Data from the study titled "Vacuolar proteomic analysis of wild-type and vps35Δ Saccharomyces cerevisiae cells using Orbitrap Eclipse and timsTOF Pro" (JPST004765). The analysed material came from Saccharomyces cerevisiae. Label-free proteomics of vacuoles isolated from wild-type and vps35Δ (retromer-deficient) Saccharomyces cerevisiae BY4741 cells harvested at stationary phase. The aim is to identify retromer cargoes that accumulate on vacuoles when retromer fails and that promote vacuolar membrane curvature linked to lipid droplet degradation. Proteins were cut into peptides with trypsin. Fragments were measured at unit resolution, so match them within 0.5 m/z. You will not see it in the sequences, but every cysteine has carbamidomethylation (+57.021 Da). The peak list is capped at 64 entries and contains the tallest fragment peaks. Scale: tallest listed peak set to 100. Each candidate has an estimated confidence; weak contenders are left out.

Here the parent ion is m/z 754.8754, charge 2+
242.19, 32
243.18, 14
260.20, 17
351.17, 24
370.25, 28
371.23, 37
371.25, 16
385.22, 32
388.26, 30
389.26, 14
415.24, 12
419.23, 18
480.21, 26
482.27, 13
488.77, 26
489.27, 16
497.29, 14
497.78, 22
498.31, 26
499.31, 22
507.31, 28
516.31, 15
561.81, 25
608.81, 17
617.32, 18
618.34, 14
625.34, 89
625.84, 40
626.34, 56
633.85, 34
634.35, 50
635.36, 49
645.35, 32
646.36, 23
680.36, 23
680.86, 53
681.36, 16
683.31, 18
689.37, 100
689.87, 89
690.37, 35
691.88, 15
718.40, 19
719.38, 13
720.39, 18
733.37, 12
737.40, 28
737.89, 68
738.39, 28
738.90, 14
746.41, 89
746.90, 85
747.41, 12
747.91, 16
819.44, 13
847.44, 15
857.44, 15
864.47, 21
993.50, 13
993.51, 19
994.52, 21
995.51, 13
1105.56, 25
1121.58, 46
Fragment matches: b2 at 242.19, y2 at 260.20, b3 at 370.25, y3-NH3 at 371.23, y3 at 388.26, b4-H2O at 489.27, y4-H2O at 498.31, b4 at 507.31, y4 at 516.31, b5-H2O at 617.32, b10^2+ or y10-H2O^2+ at 625.34, y10^2+ at 634.35, y5 at 645.35, b11^2+ at 689.37, b6-H2O at 718.40, b7-NH3 at 847.44, y7-NH3 at 857.44, b7 at 864.47, b8 at 993.51, b9 at 1121.58
Top hit: QLQHQTQEQQQI
Confidence: 99%
Modified residues: none
Bond coverage: 8 of 11
Species: Saccharomyces cerevisiae
Precursor neutral mass: 1507.736 Da
Specificity: one end was not made by the enzyme
Residues the ladder does not order: Q1-L2, Q5-Q7